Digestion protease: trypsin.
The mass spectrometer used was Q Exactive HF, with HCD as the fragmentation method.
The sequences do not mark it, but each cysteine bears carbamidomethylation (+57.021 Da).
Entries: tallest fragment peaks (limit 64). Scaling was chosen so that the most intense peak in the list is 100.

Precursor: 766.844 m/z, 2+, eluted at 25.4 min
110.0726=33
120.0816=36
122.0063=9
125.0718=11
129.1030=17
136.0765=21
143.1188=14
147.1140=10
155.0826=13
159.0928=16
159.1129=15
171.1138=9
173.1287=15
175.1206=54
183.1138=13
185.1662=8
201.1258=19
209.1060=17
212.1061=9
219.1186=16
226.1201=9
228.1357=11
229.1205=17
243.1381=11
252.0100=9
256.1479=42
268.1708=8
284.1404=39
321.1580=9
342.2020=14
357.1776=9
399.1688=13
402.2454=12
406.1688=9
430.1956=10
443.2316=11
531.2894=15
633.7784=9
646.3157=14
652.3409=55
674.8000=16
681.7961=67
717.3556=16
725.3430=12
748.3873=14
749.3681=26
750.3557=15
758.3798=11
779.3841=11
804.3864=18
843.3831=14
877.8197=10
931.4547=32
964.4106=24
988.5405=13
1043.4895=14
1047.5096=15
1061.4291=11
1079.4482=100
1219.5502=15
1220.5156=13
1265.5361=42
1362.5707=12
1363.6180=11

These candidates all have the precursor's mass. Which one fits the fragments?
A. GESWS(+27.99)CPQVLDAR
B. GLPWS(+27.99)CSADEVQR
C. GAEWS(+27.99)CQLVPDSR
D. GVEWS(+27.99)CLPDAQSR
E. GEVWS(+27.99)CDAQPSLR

Selected: B, GLPWS(+27.99)CSADEVQR.

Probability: 90%
Fragment annotation: 175.12 = y1, 402.25 = y3, 531.29 = y4, 646.32 = y5, 717.36 = y6, 804.39 = y7, 964.41 = y8, 1079.45 = y9, 1265.54 = y10, 1362.57 = y11, 681.80 = y11(2+), 171.11 = b2, 268.17 = b3, 1061.43 = y9-H2O, 143.12 = a2, 357.18 = EVQ internal, 399.17 = PWS(+27.99) internal, 159.09 = W immonium